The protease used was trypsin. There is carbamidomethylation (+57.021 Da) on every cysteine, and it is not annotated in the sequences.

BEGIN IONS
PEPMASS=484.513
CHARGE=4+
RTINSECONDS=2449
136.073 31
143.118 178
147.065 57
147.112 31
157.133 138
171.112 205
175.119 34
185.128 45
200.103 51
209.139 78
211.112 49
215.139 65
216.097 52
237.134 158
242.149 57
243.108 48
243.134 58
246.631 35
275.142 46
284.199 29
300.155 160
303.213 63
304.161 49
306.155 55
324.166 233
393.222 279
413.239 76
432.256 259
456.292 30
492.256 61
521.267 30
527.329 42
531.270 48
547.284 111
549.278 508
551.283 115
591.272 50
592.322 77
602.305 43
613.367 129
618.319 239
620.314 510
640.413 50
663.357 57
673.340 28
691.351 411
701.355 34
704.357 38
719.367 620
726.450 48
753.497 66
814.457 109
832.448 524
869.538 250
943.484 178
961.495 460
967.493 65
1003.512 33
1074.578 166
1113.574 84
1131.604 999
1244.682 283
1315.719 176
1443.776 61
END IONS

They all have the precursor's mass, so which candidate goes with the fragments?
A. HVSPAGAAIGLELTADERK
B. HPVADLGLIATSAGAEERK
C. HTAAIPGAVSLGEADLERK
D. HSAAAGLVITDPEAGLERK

Result: A, HVSPAGAAIGLELTADERK.

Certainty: firm, 99%
Fragment assignments: 147.112 is y1, 303.213 is y2, 432.256 is y3, 547.284 is y4, 618.319 is y5, 719.367 is y6, 832.448 is y7, 961.495 is y8, 1074.578 is y9, 1131.604 is y10, 1244.682 is y11, 1315.719 is y12, 1443.776 is y14, 237.134 is b2, 324.166 is b3, 211.112 is b4^2+, 492.256 is b5, 246.631 is b5^2+, 549.278 is b6, 275.142 is b6^2+, 620.314 is b7, 691.351 is b8, 701.355 is y6-H2O, 943.484 is y8-H2O, 306.155 is b3-H2O, 531.270 is b6-H2O, 602.305 is b7-H2O, 673.340 is b8-H2O, 209.139 is a2, 592.322 is a7, 663.357 is a8, 143.118 is int(IG-CO), 157.133 is int(AI-CO), 171.112 is int(IG), 185.128 is int(AI), 200.103 is int(AGA), 215.139 is int(LT), 242.149 is int(AIG), 243.134 is int(LE), 284.199 is int(IGL), 300.155 is int(GLE), 413.239 is int(IGLE)